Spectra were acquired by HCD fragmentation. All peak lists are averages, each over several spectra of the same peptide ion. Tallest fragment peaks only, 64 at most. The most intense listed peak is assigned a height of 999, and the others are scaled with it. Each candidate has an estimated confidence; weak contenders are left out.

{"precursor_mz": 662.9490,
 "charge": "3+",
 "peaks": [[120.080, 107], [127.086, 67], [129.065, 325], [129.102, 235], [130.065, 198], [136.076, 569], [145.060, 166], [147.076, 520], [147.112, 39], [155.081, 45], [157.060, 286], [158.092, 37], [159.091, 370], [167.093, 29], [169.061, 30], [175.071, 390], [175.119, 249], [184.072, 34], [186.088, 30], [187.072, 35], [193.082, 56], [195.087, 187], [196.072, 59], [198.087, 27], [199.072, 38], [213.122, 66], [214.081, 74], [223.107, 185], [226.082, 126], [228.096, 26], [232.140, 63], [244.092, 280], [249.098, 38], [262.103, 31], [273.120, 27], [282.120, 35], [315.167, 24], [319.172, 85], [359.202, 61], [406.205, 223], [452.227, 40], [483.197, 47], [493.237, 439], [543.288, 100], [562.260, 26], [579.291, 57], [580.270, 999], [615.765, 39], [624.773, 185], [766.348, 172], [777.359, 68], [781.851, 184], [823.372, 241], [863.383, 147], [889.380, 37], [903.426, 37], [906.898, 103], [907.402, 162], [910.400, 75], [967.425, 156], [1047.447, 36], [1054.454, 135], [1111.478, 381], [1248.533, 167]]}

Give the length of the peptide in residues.
19 amino acid residues.

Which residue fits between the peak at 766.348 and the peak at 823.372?
Peak-to-peak difference 57.024; matches glycine (G), residue mass 57.021.

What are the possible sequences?
SSSYGQHWSGSGWSSSSGR
Estimated confidence: confident
Other contenders: n/a

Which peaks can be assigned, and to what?
175.12 [y1], 232.14 [y2], 319.17 [y3], 406.21 [y4], 493.24 [y5], 580.27 [y6], 766.35 [y7], 823.37 [y8], 910.40 [y9], 967.43 [y10], 1054.45 [y11], 175.07 [b2], 262.10 [b3], 158.09 [y1-NH3], 562.26 [y6-H2O], 157.06 [b2-H2O], 244.09 [b3-H2O], 147.08 [a2], 145.06 [internal-SG], 186.09 [internal-GQ], 136.08 [Imm-Y], 159.09 [Imm-W]

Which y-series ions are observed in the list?
y1, y2, y3, y4, y5, y6, y7, y8, y9, y10 and y11.

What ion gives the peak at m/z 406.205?
m/z 406.205 is assigned as y4, that is, the last 4 residues (SSGR), charge 1+.